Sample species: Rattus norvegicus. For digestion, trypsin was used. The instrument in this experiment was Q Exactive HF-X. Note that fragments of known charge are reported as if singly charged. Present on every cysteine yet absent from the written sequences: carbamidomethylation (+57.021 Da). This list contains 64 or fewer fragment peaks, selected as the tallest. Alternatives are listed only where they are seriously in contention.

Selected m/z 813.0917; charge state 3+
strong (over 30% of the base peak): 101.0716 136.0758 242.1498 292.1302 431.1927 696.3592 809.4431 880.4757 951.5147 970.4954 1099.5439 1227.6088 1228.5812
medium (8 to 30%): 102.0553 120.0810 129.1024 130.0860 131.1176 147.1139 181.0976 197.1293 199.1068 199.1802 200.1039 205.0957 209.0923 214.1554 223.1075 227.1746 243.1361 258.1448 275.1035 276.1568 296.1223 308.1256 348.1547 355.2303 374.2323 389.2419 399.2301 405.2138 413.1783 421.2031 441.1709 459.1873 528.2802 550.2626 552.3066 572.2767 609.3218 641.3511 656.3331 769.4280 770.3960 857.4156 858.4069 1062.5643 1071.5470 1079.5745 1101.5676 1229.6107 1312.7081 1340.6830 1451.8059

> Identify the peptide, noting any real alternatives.
EPSYLERLEQLQAALSGYLEK - 99%

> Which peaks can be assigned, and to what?
101.0716 = Imm-Q | 102.0553 = a1+ | 129.1024 = y1-H2O+ | 130.0860 = y1-NH3+ | 136.0758 = Imm-Y | 147.1139 = y1+ | 199.1068 = a2+ | 200.1039 = int QA | 209.0923 = b2-H2O+ | 214.1554 = int QL-CO | 242.1498 = int QL | 243.1361 = int LE | 258.1448 = y2-H2O+ | 276.1568 = y2+ | 296.1223 = b3-H2O+ | 308.1256 = int SGY | 348.1547 = int PSY | 389.2419 = y3+ | 459.1873 = b4-H2O+ | 528.2802 = int ERLE | 552.3066 = y4+ | 572.2767 = b5-H2O+ | 609.3218 = y5+ | 696.3592 = y6+ | 770.3960 = b13-H2O++ | 809.4431 = y7+ | 857.4156 = b7-H2O+ | 858.4069 = b7-NH3+ | 880.4757 = y8+ | 951.5147 = y9+ | 970.4954 = b8-H2O+ | 1062.5643 = y18++ | 1079.5745 = y10+ | 1099.5439 = b9-H2O+ | 1227.6088 = b10-H2O+ | 1228.5812 = b10-NH3+ | 1340.6830 = b11-H2O+

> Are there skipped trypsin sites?
Missed sites: 1, after R7.

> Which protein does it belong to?
WD repeat-containing protein 18 (Wdr18, Q499N3), residues 369 to 389.

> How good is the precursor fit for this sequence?
m/z calculated: 813.0918. Resulting error: -0.2 ppm.

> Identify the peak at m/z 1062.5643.
m/z 1062.5643: y18++, the last 18 residues (YLERLEQLQAALSGYLEK), charge 2+.